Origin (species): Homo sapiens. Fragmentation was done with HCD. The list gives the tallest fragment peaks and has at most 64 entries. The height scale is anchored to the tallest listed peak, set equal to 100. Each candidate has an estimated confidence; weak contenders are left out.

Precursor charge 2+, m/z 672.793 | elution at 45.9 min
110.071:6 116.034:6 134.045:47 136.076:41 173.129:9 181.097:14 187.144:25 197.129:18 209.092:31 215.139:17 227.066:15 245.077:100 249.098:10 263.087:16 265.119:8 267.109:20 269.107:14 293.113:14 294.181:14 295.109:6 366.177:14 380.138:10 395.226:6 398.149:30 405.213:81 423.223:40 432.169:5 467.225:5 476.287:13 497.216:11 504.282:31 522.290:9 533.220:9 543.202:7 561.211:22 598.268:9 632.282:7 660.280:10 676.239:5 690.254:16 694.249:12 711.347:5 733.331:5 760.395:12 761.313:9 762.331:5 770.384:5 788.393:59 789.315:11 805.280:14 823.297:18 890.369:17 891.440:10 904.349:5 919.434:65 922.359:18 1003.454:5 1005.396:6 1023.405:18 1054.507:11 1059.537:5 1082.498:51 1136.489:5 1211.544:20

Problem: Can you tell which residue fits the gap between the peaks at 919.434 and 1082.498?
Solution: Peak-to-peak difference 163.064; matches tyrosine (Y), residue mass 163.063.

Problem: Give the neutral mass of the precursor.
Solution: Computed: 1343.571 Da. Method: (m/z − 1.00728) × 2.

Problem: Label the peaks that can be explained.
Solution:
immonium H	110.071
y1-H2O	116.034
y1	134.045
immonium Y	136.076
a2	181.097
internal-LT-CO	187.144
internal-LT-H2O	197.129
b2	209.092
internal-LT	215.139
y2-H2O	245.077
internal-EH-H2O	249.098
y2	263.087
internal-YE-CO	265.119
internal-EH	267.109
internal-HM	269.107
internal-YE	293.113
a3	294.181
internal-MY	295.109
internal-VEH	366.177
internal-EHM-H2O	380.138
a4	395.226
internal-EHM	398.149
b4-H2O	405.213
b4	423.223
internal-HMY	432.169
internal-TVEH	467.225
internal-VEHM	497.216
b5-H2O	504.282
b5	522.290
internal-EHMY	561.211
y5-H2O	676.239
y5	694.249
a7	760.395
b7-H2O	770.384
b7	788.393
y6-H2O	805.280
y6	823.297
a8	891.440
y7-H2O	904.349
b8	919.434
y7	922.359
y8-H2O	1005.396
y8	1023.405
a9	1054.507
b9	1082.498
y9	1136.489
b10	1211.544

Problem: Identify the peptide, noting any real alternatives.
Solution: [Gln->pyro-Glu]-QPLTVEHMYED
P(correct): 99%
Runners-up: nothing close